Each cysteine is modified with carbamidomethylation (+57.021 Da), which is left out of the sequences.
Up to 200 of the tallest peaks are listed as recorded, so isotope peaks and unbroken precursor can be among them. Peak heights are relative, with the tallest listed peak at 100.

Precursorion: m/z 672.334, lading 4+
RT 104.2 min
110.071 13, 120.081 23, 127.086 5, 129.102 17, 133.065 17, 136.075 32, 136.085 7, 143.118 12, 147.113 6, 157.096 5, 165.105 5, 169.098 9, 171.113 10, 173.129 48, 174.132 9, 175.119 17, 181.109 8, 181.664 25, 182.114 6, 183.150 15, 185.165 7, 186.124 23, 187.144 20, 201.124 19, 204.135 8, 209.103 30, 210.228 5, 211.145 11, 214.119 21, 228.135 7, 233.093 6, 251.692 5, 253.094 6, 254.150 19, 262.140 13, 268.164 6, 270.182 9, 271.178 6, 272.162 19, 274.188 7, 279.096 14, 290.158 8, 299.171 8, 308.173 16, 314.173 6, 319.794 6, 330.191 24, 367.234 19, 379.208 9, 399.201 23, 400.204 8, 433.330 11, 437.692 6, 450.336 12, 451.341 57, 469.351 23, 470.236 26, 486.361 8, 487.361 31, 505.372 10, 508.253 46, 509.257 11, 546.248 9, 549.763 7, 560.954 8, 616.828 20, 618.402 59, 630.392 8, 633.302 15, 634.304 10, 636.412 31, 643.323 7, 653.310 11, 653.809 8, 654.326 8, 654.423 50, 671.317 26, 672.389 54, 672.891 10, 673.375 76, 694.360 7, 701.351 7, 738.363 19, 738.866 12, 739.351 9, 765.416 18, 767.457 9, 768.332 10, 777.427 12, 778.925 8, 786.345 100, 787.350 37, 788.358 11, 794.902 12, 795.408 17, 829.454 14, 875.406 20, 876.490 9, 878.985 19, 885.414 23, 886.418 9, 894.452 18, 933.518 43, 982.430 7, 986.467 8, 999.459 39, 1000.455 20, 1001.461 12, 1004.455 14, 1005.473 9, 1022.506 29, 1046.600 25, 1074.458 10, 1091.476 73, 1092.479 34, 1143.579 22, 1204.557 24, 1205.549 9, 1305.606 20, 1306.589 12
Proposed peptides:
* HAVAEYDVNVIGLTLSENQYAHDK, probability 99%
Modifications: none | Formula: C118H180N32O40 | Calculated monoisotopic mass: 2685.3035 Da | Bonds covered: 19 of 23 | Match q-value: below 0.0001 | Protein match: Cyclopropane mycolic acid synthase 2 (cmaA2, P9WPB5) | Observed mass: 2685.307 Da | Order not fixed by the main ion series: H1-A2, Y6-D7, G12-L13, N18-Q19
What each peak is: immonium H = 110.071, y1-H2O = 129.102, immonium Y = 136.075, y1 = 147.113, a2 = 181.109, b2 = 209.103, internal GLT-H2O = 254.150, y2 = 262.140, internal VIG = 270.182, internal GLT = 272.162, b3-H2O = 290.158, b3 = 308.173, b4 = 379.208, y3 = 399.201, y3 iso1 = 400.204, y4 = 470.236, b5 = 508.253, b5 iso1 = 509.257, y9²⁺ = 546.248, b10²⁺ = 549.763, y5 = 633.302, y5 iso1 = 634.304, y11²⁺ = 653.310, y11²⁺ iso1 = 653.809, y12-NH3²⁺ = 701.351, y13²⁺ = 738.363, y13²⁺ iso1 = 738.866, b7-H2O = 768.332, b7 = 786.345, b7 iso1 = 787.350, b7 iso2 = 788.358, y14²⁺ = 794.902, y14²⁺ iso1 = 795.408, y7 = 875.406, b8 = 885.414, b8 iso1 = 886.418, b9-NH3 = 982.430, b9 = 999.459, b9 iso1 = 1000.455, b9 iso2 = 1001.461, y8 = 1004.455, y9-NH3 = 1074.458, y9 = 1091.476, y9 iso1 = 1092.479, y10 = 1204.557, y11 = 1305.606

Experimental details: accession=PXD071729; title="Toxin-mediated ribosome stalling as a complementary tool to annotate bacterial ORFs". Sample origin: Mycobacterium tuberculosis H37Rv. Protein digestion was performed with trypsin. Instrument = Orbitrap Eclipse.